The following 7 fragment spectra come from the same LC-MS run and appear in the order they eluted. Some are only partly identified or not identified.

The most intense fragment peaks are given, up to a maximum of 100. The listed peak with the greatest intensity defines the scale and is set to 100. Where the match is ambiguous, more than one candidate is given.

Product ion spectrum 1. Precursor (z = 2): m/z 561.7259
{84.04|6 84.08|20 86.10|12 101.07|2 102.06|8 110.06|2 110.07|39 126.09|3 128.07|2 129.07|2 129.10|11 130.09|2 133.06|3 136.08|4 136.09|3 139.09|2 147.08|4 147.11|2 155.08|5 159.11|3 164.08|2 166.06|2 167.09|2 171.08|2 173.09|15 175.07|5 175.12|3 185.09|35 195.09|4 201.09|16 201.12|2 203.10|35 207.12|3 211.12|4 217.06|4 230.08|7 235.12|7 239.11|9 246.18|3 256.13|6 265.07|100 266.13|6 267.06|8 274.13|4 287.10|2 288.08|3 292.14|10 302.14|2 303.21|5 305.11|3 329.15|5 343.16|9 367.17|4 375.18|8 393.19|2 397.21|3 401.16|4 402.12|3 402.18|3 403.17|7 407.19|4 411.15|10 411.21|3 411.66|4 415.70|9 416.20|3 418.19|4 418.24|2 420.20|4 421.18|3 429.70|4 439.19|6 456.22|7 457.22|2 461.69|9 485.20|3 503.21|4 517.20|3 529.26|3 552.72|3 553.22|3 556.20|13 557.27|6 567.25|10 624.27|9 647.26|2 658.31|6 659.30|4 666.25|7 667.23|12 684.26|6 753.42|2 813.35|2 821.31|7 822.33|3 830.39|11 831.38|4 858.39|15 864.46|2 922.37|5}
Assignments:
y2 +PC[+45.9877]	265.07
y3 +H	402.12
y5 +GP	556.20
y6 +Q	684.26
y7 +H	821.31
y8 +T	922.37
y8²⁺	461.69
b2 +AE	201.09
b3 +T	302.14
b4 +H	439.19
b5 +Q	567.25
b6 +G	624.27
b8 +PH	858.39
b8²⁺	429.70
y6-NH3	667.23
y9-H2O²⁺	517.20
b4-H2O	421.18
a2	173.09
a8	830.39
p-H2O²⁺	552.72
p-NH3²⁺	553.22
int. GP	155.08
int. PH-CO	207.12
int. TH-CO	211.12
int. PH	235.12
int. TH	239.11
int. HQ	266.13
int. GPH	292.14
int. THQ	367.17
int. HQGP	420.20
Imm-E-H2O	84.04
Imm-Q	101.07
Imm-E	102.06
Imm-H	110.07
Interpretation: AETHQGPHPC[+45.9877]
Confidence: 0.85
Lower-ranked matches: -
From protein: Hemolectin (Hml, Q9U5D0) | Protein's organism: Drosophila melanogaster

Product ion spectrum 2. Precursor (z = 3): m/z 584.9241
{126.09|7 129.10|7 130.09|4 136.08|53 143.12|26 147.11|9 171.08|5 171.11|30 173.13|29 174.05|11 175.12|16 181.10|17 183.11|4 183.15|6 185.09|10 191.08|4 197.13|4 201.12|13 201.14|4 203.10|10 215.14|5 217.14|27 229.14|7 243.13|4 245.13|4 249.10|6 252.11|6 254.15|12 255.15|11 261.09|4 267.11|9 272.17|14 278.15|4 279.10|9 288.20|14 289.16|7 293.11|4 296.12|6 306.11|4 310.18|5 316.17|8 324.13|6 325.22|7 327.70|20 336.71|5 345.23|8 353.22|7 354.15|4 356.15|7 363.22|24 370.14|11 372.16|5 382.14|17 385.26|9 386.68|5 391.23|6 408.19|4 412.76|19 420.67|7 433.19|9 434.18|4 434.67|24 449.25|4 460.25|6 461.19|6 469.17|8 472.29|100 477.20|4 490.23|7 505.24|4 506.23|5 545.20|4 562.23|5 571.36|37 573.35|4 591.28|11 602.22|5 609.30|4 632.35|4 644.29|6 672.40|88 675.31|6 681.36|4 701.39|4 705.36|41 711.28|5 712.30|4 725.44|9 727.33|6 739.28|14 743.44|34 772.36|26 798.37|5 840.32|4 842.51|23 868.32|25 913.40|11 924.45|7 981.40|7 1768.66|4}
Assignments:
y2 +NY	296.12
y3 +H	433.19
y4 +E	562.23
y5 +L	675.31
y6 +P	772.36
y6²⁺	386.68
b2 +YD	279.10
b4 +EH	545.20
b5 +G	602.22
b6 +H	739.28
b6²⁺	370.14
b7 +E	868.32
b7²⁺	434.67
b8 +I	981.40
b2-H2O	261.09
a6	711.28
a7	840.32
Imm-Y	136.08
Interpretation: YDEHGHEIPLEHNY
Confidence: 0.99
Lower-ranked matches: -
Share of listed intensity explained: 19% | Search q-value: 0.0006 | From protein: Larval serum protein 2 (Lsp2, Q24388) | Protein's organism: Drosophila melanogaster

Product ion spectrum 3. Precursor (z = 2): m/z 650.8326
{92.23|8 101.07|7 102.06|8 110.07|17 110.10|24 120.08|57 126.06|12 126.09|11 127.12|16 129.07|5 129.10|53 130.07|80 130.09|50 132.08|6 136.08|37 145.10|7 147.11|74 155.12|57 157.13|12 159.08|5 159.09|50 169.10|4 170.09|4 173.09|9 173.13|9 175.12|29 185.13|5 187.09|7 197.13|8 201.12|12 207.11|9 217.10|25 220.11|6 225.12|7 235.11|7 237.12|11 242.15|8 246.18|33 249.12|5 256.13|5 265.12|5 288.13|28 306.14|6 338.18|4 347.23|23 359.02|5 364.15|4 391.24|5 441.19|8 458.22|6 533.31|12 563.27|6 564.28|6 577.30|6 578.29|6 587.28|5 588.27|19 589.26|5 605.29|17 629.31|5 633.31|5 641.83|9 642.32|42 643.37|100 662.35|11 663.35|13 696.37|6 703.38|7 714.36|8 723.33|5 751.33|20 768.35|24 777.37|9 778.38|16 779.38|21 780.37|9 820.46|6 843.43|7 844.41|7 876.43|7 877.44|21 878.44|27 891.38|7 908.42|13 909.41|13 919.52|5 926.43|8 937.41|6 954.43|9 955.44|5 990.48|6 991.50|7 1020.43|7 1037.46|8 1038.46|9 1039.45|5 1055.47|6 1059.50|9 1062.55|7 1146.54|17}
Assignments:
y1 +K	147.11
y2 +V	246.18
y3 +T	347.23
y4 +W	533.31
y5 +Y	696.37
y6 +F	843.43
y8 +SE	1059.50
y9 +S	1146.54
b1 +[Delta:H(2)C(2)]-K	155.12
b2 +S	242.15
b4 +SE	458.22
b5 +F	605.29
b6 +Y	768.35
b7 +W	954.43
b8 +T	1055.47
y1-H2O	129.10
y1-NH3	130.09
y7-NH3	955.44
b2-NH3	225.12
b4-NH3	441.19
b5-H2O	587.28
b5-NH3	588.27
b6-NH3	751.33
b7-NH3	937.41
b8-H2O	1037.46
b8-NH3	1038.46
a1	127.12
a5	577.30
a7	926.43
p-H2O²⁺	641.83
p-NH3²⁺	642.32
int. TV-CO	173.13
int. TV	201.12
int. WT	288.13
int. SEF	364.15
Imm-E	102.06
Imm-F	120.08
Imm-Y	136.08
Imm-W	159.09
Interpretation: [Delta:H(2)C(2)]-KSSEFYWTVK
Confidence: 0.90
Lower-ranked matches: -
Share of listed intensity explained: 52% | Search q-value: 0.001 | From protein: Larval serum protein 1 beta chain (Lsp1beta, P11996) | Protein's organism: Drosophila melanogaster

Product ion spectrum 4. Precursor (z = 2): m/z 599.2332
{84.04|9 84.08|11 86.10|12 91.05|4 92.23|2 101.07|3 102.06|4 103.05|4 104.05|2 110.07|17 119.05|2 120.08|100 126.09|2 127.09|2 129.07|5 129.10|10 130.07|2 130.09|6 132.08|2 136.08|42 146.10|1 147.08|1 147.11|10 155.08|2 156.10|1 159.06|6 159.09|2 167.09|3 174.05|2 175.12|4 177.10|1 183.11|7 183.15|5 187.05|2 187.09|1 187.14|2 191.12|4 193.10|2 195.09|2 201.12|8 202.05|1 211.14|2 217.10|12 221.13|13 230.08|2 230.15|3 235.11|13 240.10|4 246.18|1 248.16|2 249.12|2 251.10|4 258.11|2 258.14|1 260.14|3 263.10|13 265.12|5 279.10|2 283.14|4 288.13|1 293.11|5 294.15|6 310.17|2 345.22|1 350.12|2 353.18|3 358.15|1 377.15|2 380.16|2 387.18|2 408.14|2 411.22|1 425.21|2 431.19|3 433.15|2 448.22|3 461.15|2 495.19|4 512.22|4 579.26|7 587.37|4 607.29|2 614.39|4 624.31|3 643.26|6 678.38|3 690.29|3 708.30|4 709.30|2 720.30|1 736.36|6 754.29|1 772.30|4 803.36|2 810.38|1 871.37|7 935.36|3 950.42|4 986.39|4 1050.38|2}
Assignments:
y1 +K	147.11
y2 +M[Oxidation]	294.15
y3 +W[Dioxidation]	512.22
y4 +M	643.26
y5 +E	772.30
y6 +Y	935.36
y7 +D	1050.38
b2 +FD	263.10
y1-H2O	129.10
y1-NH3	130.09
y2-CH4SO	230.15
y3-CH4SO	448.22
y3-NH3	495.19
y4-CH4SO	579.26
y5-CH4SO	708.30
y5-H2O	754.29
y6-CH4SO	871.37
y7-CH4SO	986.39
a2	235.11
int. DY-CO	251.10
int. YE-CO	265.12
int. DY	279.10
int. YE	293.11
int. MW[Dioxidation]	350.12
int. DYE	408.14
Imm-E-H2O	84.04
Imm-K-NH3	84.08
Imm-E	102.06
Imm-M	104.05
Imm-F	120.08
Imm-Y	136.08
Imm-W	159.09
Interpretation: FDYEMW[Dioxidation]M[Oxidation]K
Confidence: 0.75
Lower-ranked matches: -

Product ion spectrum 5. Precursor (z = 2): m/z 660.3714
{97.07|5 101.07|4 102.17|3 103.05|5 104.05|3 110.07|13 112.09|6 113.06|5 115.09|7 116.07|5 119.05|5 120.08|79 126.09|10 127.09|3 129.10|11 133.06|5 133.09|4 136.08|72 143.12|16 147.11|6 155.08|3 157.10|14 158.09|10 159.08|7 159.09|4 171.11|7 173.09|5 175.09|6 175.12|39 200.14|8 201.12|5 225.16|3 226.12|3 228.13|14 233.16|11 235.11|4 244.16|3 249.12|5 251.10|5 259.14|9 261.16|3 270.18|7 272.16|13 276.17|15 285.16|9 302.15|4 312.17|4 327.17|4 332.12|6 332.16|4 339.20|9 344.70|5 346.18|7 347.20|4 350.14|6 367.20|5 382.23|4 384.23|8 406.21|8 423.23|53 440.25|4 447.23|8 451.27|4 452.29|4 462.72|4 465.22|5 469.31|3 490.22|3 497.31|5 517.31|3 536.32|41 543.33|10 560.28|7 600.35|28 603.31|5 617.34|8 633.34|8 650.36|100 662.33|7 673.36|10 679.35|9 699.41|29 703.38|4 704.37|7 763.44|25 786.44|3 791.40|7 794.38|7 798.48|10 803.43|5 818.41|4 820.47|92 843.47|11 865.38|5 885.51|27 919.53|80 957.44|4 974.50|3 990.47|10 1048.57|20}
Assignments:
y1 +R	175.12
y5	543.33
y6 +G	600.35
y7 +V	699.41
y8 +V	798.48
y9 +S	885.51
y10 +Y	1048.57
b2 +TG	159.08
b3 +I	272.16
y1-NH3	158.09
b6-H2O	603.31
a3	244.16
Imm-R-NH3	112.09
Imm-Y	136.08
Interpretation: TGIYSVVGPGTLR
Confidence: 0.98
Lower-ranked matches: -
Share of listed intensity explained: 22% | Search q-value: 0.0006 | From protein: CD109 antigen (Tep2, Q9NFV7) | Protein's organism: Drosophila melanogaster

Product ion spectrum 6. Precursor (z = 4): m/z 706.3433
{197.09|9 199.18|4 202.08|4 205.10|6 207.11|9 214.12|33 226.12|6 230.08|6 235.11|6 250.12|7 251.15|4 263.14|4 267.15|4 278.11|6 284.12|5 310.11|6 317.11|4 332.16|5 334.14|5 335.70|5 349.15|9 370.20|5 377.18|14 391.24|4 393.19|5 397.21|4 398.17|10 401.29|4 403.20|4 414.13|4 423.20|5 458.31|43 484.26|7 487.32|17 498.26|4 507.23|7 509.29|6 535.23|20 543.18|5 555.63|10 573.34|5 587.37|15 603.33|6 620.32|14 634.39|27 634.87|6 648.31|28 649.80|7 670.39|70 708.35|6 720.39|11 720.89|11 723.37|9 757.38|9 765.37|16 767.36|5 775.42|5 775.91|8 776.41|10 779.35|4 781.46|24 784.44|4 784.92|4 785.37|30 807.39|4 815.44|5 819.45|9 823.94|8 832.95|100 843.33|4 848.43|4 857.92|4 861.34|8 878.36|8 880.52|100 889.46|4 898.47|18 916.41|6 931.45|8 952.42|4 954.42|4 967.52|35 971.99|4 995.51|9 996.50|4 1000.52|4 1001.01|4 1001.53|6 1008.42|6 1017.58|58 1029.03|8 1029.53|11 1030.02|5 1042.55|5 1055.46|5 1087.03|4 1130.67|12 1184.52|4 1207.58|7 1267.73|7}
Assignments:
y4	458.31
y5 +D	573.34
y6 +P	670.39
y6²⁺	335.70
y8 +PI	880.52
y9 +H	1017.58
y9²⁺	509.29
y10 +I	1130.67
y11 +H	1267.73
y13²⁺ +GD	720.39
y15²⁺ +PQ	832.95
y15³⁺	555.63
y16²⁺ +M	898.47
y17²⁺ +F	971.99
y18²⁺ +G	1000.52
y19²⁺ +G	1029.03
b2 +VN	214.12
b3 +Y	377.18
b9	878.36
y14-H2O²⁺	775.42
y14-NH3²⁺	775.91
y15-H2O²⁺	823.94
y16-H2O²⁺	889.46
b2-NH3	197.09
b9-NH3	861.34
b10-NH3	1008.42
int. SN	202.08
int. YA-CO	207.11
int. PQ	226.12
int. ND	230.08
int. YA	235.11
int. NY-CO	250.12
int. HI	251.15
int. NY	278.11
int. PDA	284.12
int. GDH	310.11
int. SND	317.11
int. NYA	349.15
int. IPDA	397.21
int. PQGD	398.17
int. GDHI	423.20
int. PQGDH	535.23
int. PQGDHI	648.31
y13²⁺ M+1	720.89
y14-NH3²⁺ M+1	776.41
y19²⁺ M+1	1029.53
Interpretation: VNYASNDGGFMPQGDHIHPIPDAIVR with an M+2 precursor
Confidence: 0.95
Lower-ranked matches: VNYASN[Deamidated]DGGFMPQGDHIHPIPDAIVR with an M+1 precursor [0.05]
Share of listed intensity explained: 64% | From protein: Cuticular protein 49Ac, isoform C (Cpr49Ac, Q7JR69) | Protein's organism: Drosophila melanogaster

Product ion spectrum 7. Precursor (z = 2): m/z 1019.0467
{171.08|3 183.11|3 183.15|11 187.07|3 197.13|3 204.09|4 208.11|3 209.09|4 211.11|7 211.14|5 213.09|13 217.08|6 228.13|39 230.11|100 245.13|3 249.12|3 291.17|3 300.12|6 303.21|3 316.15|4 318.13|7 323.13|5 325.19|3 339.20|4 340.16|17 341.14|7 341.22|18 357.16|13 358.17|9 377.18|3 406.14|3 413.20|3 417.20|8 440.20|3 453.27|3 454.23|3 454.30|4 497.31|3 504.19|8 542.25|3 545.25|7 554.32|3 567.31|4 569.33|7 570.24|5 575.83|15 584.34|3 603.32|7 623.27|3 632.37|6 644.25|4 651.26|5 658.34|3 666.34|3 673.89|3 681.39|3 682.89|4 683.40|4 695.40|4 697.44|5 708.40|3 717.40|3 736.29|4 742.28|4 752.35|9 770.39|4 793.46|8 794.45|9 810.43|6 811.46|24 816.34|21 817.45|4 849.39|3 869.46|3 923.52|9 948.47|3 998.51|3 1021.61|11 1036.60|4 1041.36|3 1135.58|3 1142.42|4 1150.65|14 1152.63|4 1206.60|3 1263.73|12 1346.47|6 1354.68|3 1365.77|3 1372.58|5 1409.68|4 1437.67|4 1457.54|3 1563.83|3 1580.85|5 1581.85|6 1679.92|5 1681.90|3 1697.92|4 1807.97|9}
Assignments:
y2 +PN	230.11
y3 +Q	358.17
b2 +VQ	228.13
b3 +I	341.22
b4 +L	454.30
b5 +D	569.33
b7 +KN	811.46
b9 +PI	1021.61
b10 +E	1150.65
b10²⁺	575.83
b11 +I	1263.73
b11²⁺	632.37
b12²⁺ +T	682.89
b14 +SE	1580.85
b15 +V	1679.92
b16 +Q	1807.97
y2-NH3	213.09
y3-NH3	341.14
b2-NH3	211.11
b7-H2O	793.46
b10-NH3²⁺	567.31
b12-H2O²⁺	673.89
b13-H2O²⁺	717.40
b14-NH3	1563.83
int. PI-CO	183.15
int. PI	211.14
int. SE	217.08
int. TSE-H2O	300.12
int. SEV	316.15
int. TSE	318.13
int. NPI	325.19
int. TSEV	417.20
int. PIEI	453.27
int. NPIE	454.23
int. PIEIT	554.32
b12²⁺ M+1	683.40
b14 M+1	1581.85
Interpretation: VQILDKNPIEITSEVQPN
Confidence: 0.99
Lower-ranked matches: -
Share of listed intensity explained: 58% | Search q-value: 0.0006 | From protein: Apolipophorins (apolpp, Q9V496) | Protein's organism: Drosophila melanogaster

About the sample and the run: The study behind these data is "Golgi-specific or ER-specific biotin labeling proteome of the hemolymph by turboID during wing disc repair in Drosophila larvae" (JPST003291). The sample comes from Drosophila melanogaster. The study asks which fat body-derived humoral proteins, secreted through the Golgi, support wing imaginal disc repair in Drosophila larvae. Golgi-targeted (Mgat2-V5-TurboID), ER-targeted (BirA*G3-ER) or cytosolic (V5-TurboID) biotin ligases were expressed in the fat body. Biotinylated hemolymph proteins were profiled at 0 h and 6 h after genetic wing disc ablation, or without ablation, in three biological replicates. Experimental condition: material: larval hemolymph; genotype: fat body Mgat2-V5-TurboID (Golgi-targeted); treatment: wing disc ablation. Proteins were subjected to digestion with trypsin. Peptides were fragmented with HCD and the spectra were recorded on Q Exactive.